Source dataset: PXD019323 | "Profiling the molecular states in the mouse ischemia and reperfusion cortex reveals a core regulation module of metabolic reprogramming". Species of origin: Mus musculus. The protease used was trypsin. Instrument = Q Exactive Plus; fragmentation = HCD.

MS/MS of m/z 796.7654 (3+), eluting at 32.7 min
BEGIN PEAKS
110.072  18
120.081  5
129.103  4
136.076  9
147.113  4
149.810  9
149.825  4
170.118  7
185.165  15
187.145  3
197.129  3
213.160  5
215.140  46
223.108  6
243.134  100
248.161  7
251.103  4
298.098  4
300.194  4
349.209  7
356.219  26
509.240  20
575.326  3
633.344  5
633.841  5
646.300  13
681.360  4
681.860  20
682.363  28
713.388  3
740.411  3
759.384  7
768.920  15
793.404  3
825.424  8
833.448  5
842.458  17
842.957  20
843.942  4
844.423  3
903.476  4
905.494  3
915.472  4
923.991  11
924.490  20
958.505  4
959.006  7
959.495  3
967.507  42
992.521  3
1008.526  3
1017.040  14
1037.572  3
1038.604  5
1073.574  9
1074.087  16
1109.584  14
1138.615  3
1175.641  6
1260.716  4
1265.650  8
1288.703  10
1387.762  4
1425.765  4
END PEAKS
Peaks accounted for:
  147.113 y1 +K
  248.161 y2 +T
  349.209 y3 +T
  509.240 y4 +C(cam)
  646.300 y5 +H
  759.384 y6 +L
  915.472 y8 +GV
  1109.584 y10 +PP
  633.344 y11²⁺ +R
  740.411 y12²⁺ +K(hib)
  768.920 y13²⁺ +G
  842.458 y14²⁺ +F
  923.991 y15²⁺ +Y
  967.507 y16²⁺ +S
  1017.040 y17²⁺ +V
  1073.574 y18²⁺ +L
  243.134 b2 +LE
  356.219 b3 +L
  129.103 y1-H2O
  833.448 y14-H2O²⁺
  958.505 y16-H2O²⁺
  1008.526 y17-NH3²⁺
  215.140 a2
  185.165 int LV-CO
  213.160 int LV
  223.108 int SY-CO
  251.103 int SY
  298.098 int HC(cam)
  300.194 int LVS
  110.072 imm H
  120.081 imm F
  136.076 imm Y
  633.841 y11²⁺+i
  842.957 y14²⁺+i
  924.490 y15²⁺+i
  959.006 y16-H2O²⁺+i
Likeliest peptide: LELVSYFGK(hib)RPPGVLHC(cam)TTK
ID confidence: 90%
Mods: hydroxyisobutyrylation on K9 and carbamidomethylation on C17
Molecular formula: C109H174N28O30S
Error: +3.0 ppm
Intensity explained: 74%
Cleavages seen: 16 of 19
Precursor neutral mass: 2387.274 Da
Residues whose order the peaks leave open: L1-E2, G13-V14